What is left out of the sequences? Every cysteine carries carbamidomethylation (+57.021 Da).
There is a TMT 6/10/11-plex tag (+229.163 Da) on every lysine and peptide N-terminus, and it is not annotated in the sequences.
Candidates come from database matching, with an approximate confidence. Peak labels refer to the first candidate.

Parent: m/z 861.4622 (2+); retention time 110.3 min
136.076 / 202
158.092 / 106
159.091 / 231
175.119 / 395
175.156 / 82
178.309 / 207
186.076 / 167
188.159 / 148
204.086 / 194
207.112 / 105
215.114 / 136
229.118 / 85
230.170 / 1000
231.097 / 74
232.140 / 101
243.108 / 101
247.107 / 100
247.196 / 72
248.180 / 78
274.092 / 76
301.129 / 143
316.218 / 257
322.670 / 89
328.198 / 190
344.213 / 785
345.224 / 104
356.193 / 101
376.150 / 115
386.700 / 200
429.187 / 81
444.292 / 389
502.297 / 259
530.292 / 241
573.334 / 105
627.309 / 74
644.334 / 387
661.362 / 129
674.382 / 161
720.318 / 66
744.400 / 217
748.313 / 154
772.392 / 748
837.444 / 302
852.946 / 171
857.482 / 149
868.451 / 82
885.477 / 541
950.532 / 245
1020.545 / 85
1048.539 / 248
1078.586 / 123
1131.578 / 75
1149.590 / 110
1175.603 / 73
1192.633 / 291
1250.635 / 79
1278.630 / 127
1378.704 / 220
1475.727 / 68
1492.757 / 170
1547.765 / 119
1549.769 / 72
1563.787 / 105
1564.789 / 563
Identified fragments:
ion	m/z
y1 +R	175.119
y2 +G	232.140
y3 +L	345.224
y4 +V	444.292
y5 +E	573.334
y6 +T	674.382
y7 +Y	837.444
y8 +L	950.532
y9 +Q	1078.586
y10 +N	1192.633
y11 +W	1378.704
b1 +N	344.213
b2 +W	530.292
b3 +N	644.334
b4 +Q	772.392
b5 +L	885.477
b6 +Y	1048.539
b7 +T	1149.590
b8 +E	1278.630
y1-NH3	158.092
y2-NH3	215.114
y3-NH3	328.198
y10-NH3	1175.603
b3-NH3	627.309
b5-NH3	868.451
b7-H2O	1131.578
a1	316.218
a2	502.297
a4	744.400
a5	857.482
a6	1020.545
a8	1250.635
precursor-NH3²⁺	852.946
int. EV	229.118
int. TE	231.097
int. NQ	243.108
int. WN	301.129
int. NQL	356.193
int. WNQ	429.187
immonium Y	136.076
immonium W	159.091
tag ion	230.170
Possible sequences:
#1 NWNQLYTEVLGR: 99%
Elemental formula: C75[13C]4H121N20[15N]O22 | Precursor error: -0.1 ppm | Protein: UDP-glucuronosyltransferase (Ugt2b34, Q8K154) | Precursor neutral mass: 1720.910 Da | Order not shown by the fragments: none

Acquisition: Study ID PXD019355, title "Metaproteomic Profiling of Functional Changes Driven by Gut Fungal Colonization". Source species: Mus musculus. Proteolytic enzyme: trypsin. The mass spectrometer used was Orbitrap Fusion Lumos, with HCD as the fragmentation method.